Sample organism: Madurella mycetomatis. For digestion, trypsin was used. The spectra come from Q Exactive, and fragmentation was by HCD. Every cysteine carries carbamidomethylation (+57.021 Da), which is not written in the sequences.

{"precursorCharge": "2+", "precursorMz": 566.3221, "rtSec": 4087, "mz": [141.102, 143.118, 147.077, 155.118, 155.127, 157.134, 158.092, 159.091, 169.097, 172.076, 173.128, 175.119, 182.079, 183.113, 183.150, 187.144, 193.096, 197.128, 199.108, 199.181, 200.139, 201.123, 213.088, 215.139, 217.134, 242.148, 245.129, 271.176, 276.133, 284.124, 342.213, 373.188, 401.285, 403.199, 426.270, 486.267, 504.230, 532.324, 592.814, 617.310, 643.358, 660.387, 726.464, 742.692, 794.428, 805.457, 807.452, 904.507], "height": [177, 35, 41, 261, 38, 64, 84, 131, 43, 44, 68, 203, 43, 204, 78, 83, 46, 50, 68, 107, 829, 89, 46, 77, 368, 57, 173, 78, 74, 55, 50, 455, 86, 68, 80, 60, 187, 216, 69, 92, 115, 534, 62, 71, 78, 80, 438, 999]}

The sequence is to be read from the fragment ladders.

The precursor is at m/z 566.3221, its charge is 2+, and its neutral mass is 1130.630 Da.

Start at 19.018 (water plus a proton) and follow the y series from the C-terminus:
y1 175.119: +156.101 = R
y3 401.285: +226.166 = a gap consistent with L/I + L/I
y4 532.324: +131.039 = M
y5 660.387: +128.063 = Q
y6 807.452: +147.065 = F
y7 904.507: +97.055 = P
Gap from the last y ion to MH+: 227.13 = perhaps A + R, or L/I + N, or Q + V (order unknown)

From these steps alone: <227.13>PFQM<226.166>R.

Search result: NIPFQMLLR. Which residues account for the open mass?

227.13 Da is NI, whose residues add up to 227.127.
226.166 Da is LL, whose residues add up to 226.168.
The peptide's calculated mass is 1130.627 Da.

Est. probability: 99%
Assignments: 904.507 y7, 200.139 a2, 660.387 y5, 373.188 int PFQ, 807.452 y6, 217.134 int PF-CO, 532.324 y4, 175.119 y1, 504.230 int PFQM, 245.129 int PF, 643.358 y5-NH3, 617.310 int PFQML, 401.285 y3, 158.092 y1-NH3, 271.176 y2-NH3, 276.133 int FQ, 486.267 int IPFQ